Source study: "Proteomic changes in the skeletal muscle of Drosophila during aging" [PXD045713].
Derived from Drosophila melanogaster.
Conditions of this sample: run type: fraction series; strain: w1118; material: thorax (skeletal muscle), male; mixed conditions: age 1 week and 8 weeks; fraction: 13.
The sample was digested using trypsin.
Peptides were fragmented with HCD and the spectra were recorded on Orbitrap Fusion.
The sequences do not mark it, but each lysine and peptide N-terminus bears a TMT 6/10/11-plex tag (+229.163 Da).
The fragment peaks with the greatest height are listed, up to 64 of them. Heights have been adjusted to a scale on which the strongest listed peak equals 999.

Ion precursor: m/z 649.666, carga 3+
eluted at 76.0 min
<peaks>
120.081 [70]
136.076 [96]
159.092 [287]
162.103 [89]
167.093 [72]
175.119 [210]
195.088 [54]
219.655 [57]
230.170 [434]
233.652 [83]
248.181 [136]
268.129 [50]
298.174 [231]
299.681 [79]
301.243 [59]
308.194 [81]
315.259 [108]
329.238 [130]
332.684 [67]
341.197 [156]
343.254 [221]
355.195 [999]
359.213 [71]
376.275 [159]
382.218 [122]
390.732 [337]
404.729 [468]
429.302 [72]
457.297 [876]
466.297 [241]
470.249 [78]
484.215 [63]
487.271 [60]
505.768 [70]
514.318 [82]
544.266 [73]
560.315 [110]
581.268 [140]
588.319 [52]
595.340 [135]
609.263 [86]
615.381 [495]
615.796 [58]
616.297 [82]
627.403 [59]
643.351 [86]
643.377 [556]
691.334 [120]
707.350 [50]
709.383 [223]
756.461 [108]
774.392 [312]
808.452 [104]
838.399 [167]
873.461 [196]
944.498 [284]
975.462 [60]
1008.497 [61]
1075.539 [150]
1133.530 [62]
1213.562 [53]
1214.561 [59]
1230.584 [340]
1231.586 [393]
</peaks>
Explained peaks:
* 355.195 = b4^2
* 404.729 = b5^2
* 230.170 = tag ion
* 774.392 = y7-64
* 944.498 = y9-64
* 466.297 = b2
* 298.174 = b3^2
* 709.383 = b4
* 175.119 = y1
* 873.461 = y8-64
* 1075.539 = y10-64
* 595.340 = b3
* 329.238 = b1
* 560.315 = y5
* 808.452 = b5
* 643.351 = y6-64
* 233.652 = b2^2
* 470.249 = b6^2
* 505.768 = b7^2
* 1008.497 = y9
* 301.243 = a1
* 707.350 = y6
Best match: VHENVMAVMM[Oxidation]NTLGR (prob. 90%); else VHENVMAVM[Oxidation]MNTLGR (prob. 5%)
The peaks do not settle the modification site.
Modifications: oxidation on M10
Formula: C78[13C]4H140N23[15N]O24S3
Theoretical neutral mass: 1945.9739 Da
Bonds covered: 10 of 14
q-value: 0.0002
From protein: Ryanodine receptor (RyR, Q24498)
Position in protein: 2270-2284